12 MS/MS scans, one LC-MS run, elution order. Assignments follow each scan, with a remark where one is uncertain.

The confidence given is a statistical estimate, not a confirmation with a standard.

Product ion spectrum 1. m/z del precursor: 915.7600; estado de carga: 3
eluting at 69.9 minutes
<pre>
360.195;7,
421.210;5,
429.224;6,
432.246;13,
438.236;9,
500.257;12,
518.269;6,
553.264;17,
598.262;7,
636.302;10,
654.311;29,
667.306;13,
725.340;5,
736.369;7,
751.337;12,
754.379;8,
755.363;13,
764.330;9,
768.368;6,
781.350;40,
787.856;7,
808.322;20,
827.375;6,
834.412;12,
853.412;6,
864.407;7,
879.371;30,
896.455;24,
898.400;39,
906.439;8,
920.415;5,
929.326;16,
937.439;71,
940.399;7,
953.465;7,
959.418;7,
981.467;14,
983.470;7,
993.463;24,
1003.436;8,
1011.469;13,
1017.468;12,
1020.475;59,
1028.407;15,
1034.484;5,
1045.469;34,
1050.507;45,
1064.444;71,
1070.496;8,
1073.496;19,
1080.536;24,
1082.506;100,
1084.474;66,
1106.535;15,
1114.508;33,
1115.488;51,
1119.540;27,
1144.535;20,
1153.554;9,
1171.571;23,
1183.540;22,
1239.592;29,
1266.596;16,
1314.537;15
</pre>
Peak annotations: 360.195 [b3], 421.210 [y3-NH3], 438.236 [y3], 500.257 [b5-H2O], 518.269 [b5], 553.264 [y4], 654.311 [int. PPKDDT], 667.306 [y5], 764.330 [y6-NH3], 781.350 [y6], 787.856 [y13++], 920.415 [y8-NH3], 937.439 [y8], 1114.508 [y19++], 1153.554 [b11-H2O], 1171.571 [b11]
Rank 1: VIM(+15.99)SAPPKDDTPM(+31.99)FVMGVNNDQYK (prob. 25%); or VIM(+15.99)SAPPKDDTPMFVM(+31.99)GVNNDQYK (prob. 15%)

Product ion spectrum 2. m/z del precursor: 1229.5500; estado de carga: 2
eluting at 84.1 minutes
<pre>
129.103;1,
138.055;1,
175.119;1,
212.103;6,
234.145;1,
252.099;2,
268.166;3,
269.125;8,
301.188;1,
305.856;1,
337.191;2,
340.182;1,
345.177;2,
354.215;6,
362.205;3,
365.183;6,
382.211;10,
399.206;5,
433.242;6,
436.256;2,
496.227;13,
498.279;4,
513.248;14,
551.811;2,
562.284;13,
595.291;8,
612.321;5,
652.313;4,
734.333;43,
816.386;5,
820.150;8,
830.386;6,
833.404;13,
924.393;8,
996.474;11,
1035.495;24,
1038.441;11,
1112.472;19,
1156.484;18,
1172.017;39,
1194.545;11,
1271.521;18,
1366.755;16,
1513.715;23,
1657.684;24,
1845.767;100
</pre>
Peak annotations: 129.103 [y1-H2O], 212.103 [b2], 234.145 [y2], 252.099 [b3-NH3], 268.166 [int. PGI], 269.125 [b3], 345.177 [y3-NH3], 354.215 [a4], 362.205 [y3], 365.183 [b4-NH3], 382.211 [b4], 399.206 [int. PGIM], 433.242 [y4], 496.227 [b5-NH3], 498.279 [int. PGIMV], 513.248 [b5], 562.284 [y5], 595.291 [b6-NH3], 612.321 [b6], 652.313 [b7-NH3], 734.333 [y7], 833.404 [y8], 996.474 [y9], 1038.441 [y18++], 1112.472 [b20++], 1156.484 [y10], 1172.017 [y21++], 1271.521 [y11], 1845.767 [y16]
Rank 1: NPGIMVGMEEKDC(+57.02)YVGDEAQSK isolated at M+1 (prob. 99%)
Source protein: Actin (ACT1, P53476)
Location: 41-62
Species: Toxoplasma gondii

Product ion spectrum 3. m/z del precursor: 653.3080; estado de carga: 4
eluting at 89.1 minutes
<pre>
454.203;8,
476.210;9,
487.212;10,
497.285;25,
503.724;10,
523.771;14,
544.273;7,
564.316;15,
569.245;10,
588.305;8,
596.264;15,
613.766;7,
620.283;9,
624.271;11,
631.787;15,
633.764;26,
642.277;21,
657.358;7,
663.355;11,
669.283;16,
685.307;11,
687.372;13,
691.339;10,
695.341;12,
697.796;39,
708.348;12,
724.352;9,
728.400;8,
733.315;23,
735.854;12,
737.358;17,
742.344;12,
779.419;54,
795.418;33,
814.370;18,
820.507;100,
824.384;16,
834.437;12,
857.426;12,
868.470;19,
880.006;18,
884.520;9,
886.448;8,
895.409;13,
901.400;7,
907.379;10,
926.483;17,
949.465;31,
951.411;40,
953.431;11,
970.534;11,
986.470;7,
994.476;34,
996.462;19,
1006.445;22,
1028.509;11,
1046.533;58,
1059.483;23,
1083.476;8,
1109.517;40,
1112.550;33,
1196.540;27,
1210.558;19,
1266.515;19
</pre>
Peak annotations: 503.724 [b8++], 523.771 [y10++], 564.316 [y5], 569.245 [b9++], 633.764 [b10++], 697.796 [b11++], 733.315 [b12++], 737.358 [y14++], 907.379 [b7], 949.465 [y9], 1006.445 [b8], 1028.509 [y10-H2O], 1046.533 [y10], 1266.515 [b10]
Rank 1: SVEMHH(+57.02)EVMEQAVPGDNVGFNVK (prob. 20%); or SVEMH(+57.02)HEVMEQAVPGDNVGFNVK (prob. 20%)

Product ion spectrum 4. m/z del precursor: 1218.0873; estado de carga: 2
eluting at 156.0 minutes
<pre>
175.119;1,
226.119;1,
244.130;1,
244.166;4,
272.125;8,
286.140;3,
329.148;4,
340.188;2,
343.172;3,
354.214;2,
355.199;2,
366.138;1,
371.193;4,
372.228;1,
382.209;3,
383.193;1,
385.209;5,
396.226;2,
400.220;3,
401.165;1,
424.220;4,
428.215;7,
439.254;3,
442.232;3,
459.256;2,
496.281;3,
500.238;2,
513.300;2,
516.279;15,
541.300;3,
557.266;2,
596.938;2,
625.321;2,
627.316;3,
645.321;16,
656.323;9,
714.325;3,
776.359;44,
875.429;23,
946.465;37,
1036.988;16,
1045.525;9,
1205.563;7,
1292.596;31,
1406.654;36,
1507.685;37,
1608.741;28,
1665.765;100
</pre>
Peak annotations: 226.119 [int. QP], 244.130 [a3], 244.166 [y2], 272.125 [b3], 286.140 [int. GID], 354.214 [y3-H2O], 355.199 [y3-NH3], 371.193 [b4], 372.228 [y3], 385.209 [int. VGID], 400.220 [a5], 428.215 [b5], 442.232 [y4-NH3], 459.256 [y4], 516.279 [y5], 541.300 [b6], 627.316 [y6-H2O], 645.321 [y6], 656.323 [b7], 776.359 [y7], 875.429 [y8], 946.465 [y9], 1045.525 [y10], 1205.563 [y11], 1292.596 [y12], 1406.654 [y13], 1507.685 [y14], 1608.741 [y15], 1665.765 [y16]
Rank 1: GDVVGIDLGTTNSC(+57.02)VAVMEGSQPK isolated at M+1 (prob. 99%)
Source protein: Heat shock protein (BN1205_000570, B6KHU4)
Location: 107-130
Species: Toxoplasma gondii

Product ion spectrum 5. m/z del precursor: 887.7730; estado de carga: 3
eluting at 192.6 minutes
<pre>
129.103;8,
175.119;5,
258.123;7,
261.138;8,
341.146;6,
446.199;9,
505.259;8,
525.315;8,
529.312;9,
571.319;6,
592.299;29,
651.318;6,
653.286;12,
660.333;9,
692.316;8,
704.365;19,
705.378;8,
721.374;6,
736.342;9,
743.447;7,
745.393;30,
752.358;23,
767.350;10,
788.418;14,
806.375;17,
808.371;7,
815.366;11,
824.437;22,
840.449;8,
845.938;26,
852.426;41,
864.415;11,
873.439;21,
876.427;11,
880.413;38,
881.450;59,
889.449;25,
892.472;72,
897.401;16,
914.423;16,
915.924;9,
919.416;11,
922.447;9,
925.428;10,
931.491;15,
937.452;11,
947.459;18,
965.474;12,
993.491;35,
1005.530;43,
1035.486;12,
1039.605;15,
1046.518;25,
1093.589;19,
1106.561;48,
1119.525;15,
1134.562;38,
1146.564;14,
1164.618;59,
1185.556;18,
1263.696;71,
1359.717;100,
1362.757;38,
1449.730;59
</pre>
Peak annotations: 129.103 [y1-H2O], 525.315 [y5], 721.374 [b6], 745.393 [y7], 892.472 [y8], 1449.730 [y13]
Rank 1: FKPAYNPYTEPSMEIFGYHAGLK isolated at M+1 (prob. 60%)

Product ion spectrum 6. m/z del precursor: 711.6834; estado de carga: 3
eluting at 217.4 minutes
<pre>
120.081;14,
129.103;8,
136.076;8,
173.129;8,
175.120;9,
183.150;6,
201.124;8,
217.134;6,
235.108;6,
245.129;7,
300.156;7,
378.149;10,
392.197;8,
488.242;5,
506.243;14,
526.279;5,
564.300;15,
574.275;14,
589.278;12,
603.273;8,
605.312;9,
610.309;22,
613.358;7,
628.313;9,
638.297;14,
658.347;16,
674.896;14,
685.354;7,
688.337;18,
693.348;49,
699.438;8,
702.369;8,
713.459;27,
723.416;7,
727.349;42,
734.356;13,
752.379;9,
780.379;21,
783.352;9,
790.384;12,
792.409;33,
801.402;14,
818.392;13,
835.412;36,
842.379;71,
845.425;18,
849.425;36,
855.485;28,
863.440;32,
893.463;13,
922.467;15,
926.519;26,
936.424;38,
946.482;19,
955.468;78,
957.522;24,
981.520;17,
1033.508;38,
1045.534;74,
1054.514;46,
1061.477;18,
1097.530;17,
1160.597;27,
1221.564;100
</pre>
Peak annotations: 120.081 [immonium F], 129.103 [y1-H2O], 378.149 [b3], 392.197 [int. PFF], 506.243 [int. PFFN], 526.279 [y5], 574.275 [b5], 605.312 [int. PFFNV], 727.349 [y8], 780.379 [y15++], 818.392 [b7], 842.379 [y9], 955.468 [y10], 1054.514 [y11], 1061.477 [b9-H2O]
Rank 1: MVM(+15.99)PVPFFNVIN(+0.98)GGSHAGNK (prob. 50%); or M(+15.99)VMPVPFFNVIN(+0.98)GGSHAGNK (prob. 35%)
Source protein: Enolase 2 (ENO2, Q9BPL7)
Location: 150-169
Species: Toxoplasma gondii

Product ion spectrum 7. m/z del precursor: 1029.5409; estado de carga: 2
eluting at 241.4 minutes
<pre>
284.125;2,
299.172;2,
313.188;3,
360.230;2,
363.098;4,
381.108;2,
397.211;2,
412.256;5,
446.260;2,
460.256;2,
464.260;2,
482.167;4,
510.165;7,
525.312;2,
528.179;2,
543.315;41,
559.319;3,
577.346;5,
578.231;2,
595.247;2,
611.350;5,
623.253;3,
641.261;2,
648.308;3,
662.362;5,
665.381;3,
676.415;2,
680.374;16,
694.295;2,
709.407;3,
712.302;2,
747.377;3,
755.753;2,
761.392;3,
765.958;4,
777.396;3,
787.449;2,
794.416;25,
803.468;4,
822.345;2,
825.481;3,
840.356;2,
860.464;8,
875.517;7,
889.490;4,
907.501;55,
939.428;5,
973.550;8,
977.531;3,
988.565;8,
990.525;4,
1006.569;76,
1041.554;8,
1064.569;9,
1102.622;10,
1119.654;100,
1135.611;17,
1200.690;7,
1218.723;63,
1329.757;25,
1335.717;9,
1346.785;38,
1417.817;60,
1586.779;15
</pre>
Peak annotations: 284.125 [int. PGE], 299.172 [int. AQV], 313.188 [int. LAQ], 363.098 [b4-H2O], 381.108 [b4], 397.211 [int. PGEI], 412.256 [int. LAQV], 446.260 [y4], 460.256 [int. FLAQ], 464.260 [int. VLNH], 510.165 [b5-H2O], 528.179 [b5], 543.315 [y5], 623.253 [b6-H2O], 641.261 [b6], 662.362 [y6-H2O], 665.381 [y12-NH3++], 680.374 [y6], 709.407 [y13++], 712.302 [b7], 765.958 [y14++], 777.396 [y7-NH3], 794.416 [y7], 822.345 [b8-H2O], 840.356 [b8], 889.490 [y8-H2O], 907.501 [y8], 939.428 [b9], 988.565 [y9-H2O], 1006.569 [y9], 1102.622 [y10-NH3], 1119.654 [y10], 1218.723 [y11], 1329.757 [y12-NH3], 1346.785 [y12], 1417.817 [y13]
Rank 1: GC(+47.98)ATFLAQVIVLNHPGEIK (prob. 85%)
Source protein: Elongation factor 1-alpha (BN1205_013060, A0A0F7US18)
Location: 322-340
Species: Toxoplasma gondii

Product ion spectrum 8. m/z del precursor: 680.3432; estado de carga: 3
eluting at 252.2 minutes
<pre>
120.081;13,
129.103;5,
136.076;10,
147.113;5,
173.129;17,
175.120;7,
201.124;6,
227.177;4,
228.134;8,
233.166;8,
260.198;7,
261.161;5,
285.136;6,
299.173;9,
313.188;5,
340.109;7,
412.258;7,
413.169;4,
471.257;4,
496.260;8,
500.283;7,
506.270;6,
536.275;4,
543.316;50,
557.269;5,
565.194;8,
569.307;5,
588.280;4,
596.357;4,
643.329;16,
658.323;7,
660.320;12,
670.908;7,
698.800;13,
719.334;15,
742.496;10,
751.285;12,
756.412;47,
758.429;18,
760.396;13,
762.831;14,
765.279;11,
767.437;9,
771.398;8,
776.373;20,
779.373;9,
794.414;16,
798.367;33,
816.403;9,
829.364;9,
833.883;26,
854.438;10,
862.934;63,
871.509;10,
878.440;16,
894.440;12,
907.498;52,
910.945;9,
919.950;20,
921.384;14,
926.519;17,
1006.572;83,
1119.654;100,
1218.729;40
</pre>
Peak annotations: 129.103 [y1-H2O], 136.076 [immonium Y], 147.113 [y1], 173.129 [a2], 201.124 [b2], 260.198 [y2], 565.194 [b5], 765.279 [b7], 862.934 [y17++], 910.945 [y18-H2O++], 919.950 [y18++]
Rank 1: SINPDEAVAYGAAVQAAILK with a calcium ion in place of two protons (+37.947 Da) (unlocalised) (prob. 40%)

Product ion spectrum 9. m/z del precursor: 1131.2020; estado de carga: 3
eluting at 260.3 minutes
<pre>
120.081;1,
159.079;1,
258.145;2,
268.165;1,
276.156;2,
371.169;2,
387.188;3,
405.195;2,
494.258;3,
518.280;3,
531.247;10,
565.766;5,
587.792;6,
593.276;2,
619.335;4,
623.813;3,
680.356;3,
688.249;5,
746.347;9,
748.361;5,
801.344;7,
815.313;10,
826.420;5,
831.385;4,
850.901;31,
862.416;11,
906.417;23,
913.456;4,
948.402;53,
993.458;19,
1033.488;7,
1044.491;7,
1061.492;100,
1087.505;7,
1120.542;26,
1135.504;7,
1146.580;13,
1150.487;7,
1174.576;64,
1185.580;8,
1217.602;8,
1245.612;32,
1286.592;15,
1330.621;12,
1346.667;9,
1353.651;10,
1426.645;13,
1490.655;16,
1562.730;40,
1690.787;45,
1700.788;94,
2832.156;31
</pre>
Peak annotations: 120.081 [immonium F], 159.079 [a2], 258.145 [y2-H2O], 276.156 [y2], 387.188 [y3-H2O], 405.195 [y3], 518.280 [y4], 531.247 [b9++], 565.766 [y9++], 587.792 [b10++], 619.335 [y5], 688.249 [b6], 748.361 [y6], 801.344 [b7], 850.901 [y14++], 862.416 [y7], 906.417 [y15-NH3++], 948.402 [b8], 993.458 [y8], 1033.488 [a9], 1061.492 [b9], 1146.580 [a10], 1174.576 [b10], 1245.612 [b11], 1330.621 [y11], 1346.667 [b12], 1490.655 [y12], 1562.730 [b14], 1690.787 [b15], 1700.788 [y14]
Rank 1: DADRDDLFLIATSEQPLC(+57.02)SLHMNETLEEK isolated at M+1 (prob. 99%)
Source protein: serine--tRNA ligase (BN1205_000670, B6KHT7)
Location: 258-286
Species: Toxoplasma gondii

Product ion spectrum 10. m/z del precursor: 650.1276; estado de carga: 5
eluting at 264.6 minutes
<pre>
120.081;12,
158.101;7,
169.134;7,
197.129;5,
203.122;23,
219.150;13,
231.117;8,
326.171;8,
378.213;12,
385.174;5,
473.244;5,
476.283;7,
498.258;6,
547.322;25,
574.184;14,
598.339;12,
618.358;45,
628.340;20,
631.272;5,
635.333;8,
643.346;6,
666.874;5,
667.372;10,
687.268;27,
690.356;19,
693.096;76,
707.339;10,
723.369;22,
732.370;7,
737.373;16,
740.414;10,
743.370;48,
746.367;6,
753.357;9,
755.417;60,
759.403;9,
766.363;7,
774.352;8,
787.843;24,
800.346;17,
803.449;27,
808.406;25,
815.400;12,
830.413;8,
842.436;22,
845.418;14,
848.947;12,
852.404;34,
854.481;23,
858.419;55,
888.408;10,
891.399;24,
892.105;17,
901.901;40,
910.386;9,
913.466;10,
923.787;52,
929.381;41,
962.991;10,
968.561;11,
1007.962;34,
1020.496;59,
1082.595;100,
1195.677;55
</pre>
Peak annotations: 120.081 [immonium F], 169.134 [int. VP-CO], 197.129 [int. VP], 203.122 [a2], 231.117 [b2], 326.171 [int. PVE], 378.213 [y7++], 476.283 [y4], 547.322 [y5], 598.339 [y11++], 618.358 [y6], 666.874 [y12++], 667.372 [y12++ M+1], 723.369 [y19+++], 740.414 [y13++], 755.417 [y7], 815.400 [y21+++], 854.481 [y8], 858.419 [y22+++], 923.787 [y24+++], 962.991 [y17++], 1020.496 [y18++], 1082.595 [y10], 1195.677 [y11]
Rank 1: MVFVPVEFEKDDDTNFHIDLVHAASTLR isolated at M+1 (prob. 99%)

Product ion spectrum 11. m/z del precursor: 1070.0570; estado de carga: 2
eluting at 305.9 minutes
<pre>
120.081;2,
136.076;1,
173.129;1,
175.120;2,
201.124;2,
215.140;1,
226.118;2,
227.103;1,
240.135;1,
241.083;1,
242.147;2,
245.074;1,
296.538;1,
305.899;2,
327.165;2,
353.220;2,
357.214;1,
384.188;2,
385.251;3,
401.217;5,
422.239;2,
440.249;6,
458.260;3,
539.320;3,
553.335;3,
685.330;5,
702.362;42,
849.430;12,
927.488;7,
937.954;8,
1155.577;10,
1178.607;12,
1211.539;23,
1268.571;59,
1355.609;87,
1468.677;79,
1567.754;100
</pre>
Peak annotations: 120.081 [immonium F], 173.129 [a2], 175.120 [y1], 201.124 [b2], 227.103 [int. PE], 353.220 [b4-H2O], 357.214 [int. GSIV], 384.188 [y3-NH3], 401.217 [y3], 440.249 [b5-H2O], 458.260 [b5], 553.335 [b6-H2O], 685.330 [y6-NH3], 702.362 [y6], 849.430 [y7], 1211.539 [y11], 1268.571 [y12], 1355.609 [y13], 1468.677 [y14], 1567.754 [y15]
Rank 1: SLIGSIVLSGGSSMFPGFPER isolated at M+1 (prob. 99%)
Source protein: Actin like protein ALP1 (BN1205_070570, B6KS69)
Location: 321-341
Species: Toxoplasma gondii

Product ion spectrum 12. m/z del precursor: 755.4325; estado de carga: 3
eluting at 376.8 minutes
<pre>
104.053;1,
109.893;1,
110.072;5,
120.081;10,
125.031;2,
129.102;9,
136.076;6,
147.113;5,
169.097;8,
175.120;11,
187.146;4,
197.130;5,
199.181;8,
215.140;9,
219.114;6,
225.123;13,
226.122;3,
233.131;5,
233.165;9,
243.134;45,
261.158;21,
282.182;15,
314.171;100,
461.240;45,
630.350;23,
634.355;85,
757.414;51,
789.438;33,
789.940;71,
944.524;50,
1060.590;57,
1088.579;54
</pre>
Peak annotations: 110.072 [immonium H], 120.081 [immonium F], 129.102 [y1-H2O], 136.076 [immonium Y], 147.113 [y1], 169.097 [int. PA], 215.140 [a2], 219.114 [int. AF], 225.123 [b2-H2O], 243.134 [b2], 261.158 [y2], 282.182 [int. LPA], 314.171 [b3], 461.240 [b4], 634.355 [y5], 789.438 [y14++], 1060.590 [y9]
Rank 1: (+27.99)-TLAFLLPAIVHINAQPYLNK (prob. 40%)

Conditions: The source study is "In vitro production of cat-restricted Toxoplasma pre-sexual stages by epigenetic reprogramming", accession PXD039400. Species listed for the study: Homo sapiens and Toxoplasma gondii RH. Sample conditions: strain: RH AP2XII-1 mAID / AP2XI-2 mAID; material: infected human foreskin fibroblast cells; genotype: AP2XII-1 and AP2XI-2 conditional double knockdown (auxin-inducible degron); treatment: indole-3-acetic acid (AP2 depletion); time: 48 h; medium: DMEM with 10% fetal bovine serum. Digestion: trypsin. MS/MS acquired on Q Exactive HF.